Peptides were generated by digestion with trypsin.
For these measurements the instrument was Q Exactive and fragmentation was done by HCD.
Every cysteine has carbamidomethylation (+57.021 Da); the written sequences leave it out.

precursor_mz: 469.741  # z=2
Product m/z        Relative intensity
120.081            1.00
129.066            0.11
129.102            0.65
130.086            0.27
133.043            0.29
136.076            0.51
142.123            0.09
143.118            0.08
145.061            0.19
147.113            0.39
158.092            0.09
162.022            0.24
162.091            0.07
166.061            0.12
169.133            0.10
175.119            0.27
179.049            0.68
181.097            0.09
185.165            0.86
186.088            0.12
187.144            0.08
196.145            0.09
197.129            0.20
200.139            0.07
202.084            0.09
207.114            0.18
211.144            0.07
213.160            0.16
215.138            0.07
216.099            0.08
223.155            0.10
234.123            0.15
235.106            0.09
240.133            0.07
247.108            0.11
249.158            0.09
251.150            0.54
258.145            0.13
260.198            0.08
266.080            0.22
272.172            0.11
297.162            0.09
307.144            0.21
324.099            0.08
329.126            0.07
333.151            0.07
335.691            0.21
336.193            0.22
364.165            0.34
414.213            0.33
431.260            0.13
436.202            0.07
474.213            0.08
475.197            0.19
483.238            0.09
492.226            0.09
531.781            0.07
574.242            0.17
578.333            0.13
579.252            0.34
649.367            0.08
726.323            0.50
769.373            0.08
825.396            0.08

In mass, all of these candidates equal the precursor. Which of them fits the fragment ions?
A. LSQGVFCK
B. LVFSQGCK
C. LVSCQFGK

Final answer: B, LVFSQGCK.

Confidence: 0.99
Peak identities: 120.081 [Imm-F], 129.102 [y1-18], 130.086 [y1-17], 133.043 [Imm-C(cam)], 147.113 [y1], 185.165 [a2], 213.160 [b2], 307.144 [y2], 364.165 [y3], 474.213 [y4-18], 475.197 [y4-17], 492.226 [y4], 579.252 [y5], 726.323 [y6], 825.396 [y7]